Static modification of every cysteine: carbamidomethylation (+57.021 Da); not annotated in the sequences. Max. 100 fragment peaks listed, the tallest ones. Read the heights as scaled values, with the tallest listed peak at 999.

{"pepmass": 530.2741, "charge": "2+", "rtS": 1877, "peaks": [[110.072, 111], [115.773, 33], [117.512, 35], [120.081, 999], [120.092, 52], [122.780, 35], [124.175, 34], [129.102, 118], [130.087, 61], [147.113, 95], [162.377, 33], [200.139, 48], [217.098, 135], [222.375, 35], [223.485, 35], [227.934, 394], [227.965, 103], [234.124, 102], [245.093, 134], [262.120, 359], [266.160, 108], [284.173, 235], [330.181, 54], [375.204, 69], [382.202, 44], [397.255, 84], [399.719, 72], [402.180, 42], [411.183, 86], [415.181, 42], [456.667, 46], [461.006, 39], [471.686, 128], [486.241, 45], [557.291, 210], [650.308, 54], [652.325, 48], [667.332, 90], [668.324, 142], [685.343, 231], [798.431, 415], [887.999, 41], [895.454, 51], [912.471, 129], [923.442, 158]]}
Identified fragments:
- y1, 147.113
- y2, 284.173
- y3, 397.255
- y4, 557.291
- y5, 685.343
- y6, 798.431
- y6^2+, 399.719
- y7, 912.471
- b2, 262.120
- b3, 375.204
- y1-H2O, 129.102
- y1-NH3, 130.087
- y2-H2O, 266.160
- y5-NH3, 668.324
- y7-NH3, 895.454
- b2-NH3, 245.093
- b4-NH3, 486.241
- a2, 234.124
- internal LQC, 402.180
- internal CLH, 411.183
- immonium H, 110.072
- immonium F, 120.081
Possible sequences: {"FNLQCLHK": "near certain"}
Mods: only the fixed ones | Formula: C47H74N14O12S | Mass error: +0.5 ppm | Share of listed intensity explained: 69% | Cleavages seen: 7 of 7 | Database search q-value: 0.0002 | Protein match: Indolethylamine N-methyltransferase (INMT, G5C3J7) | Location: 40-47 | Taxon: Heterocephalus glaber | Precursor neutral mass: 1058.534 Da | Stretches of unproven order: none

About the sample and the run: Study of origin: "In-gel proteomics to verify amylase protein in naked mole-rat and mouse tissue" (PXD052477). Species in the dataset: Mus musculus and Heterocephalus glaber. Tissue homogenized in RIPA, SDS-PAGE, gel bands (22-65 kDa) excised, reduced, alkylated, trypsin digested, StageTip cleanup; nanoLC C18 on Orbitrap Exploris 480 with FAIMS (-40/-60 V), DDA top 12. Experimental condition: extract: in-gel tryptic digest. Cleavage enzyme: trypsin. Instrument = Orbitrap Exploris 480; fragmentation = HCD.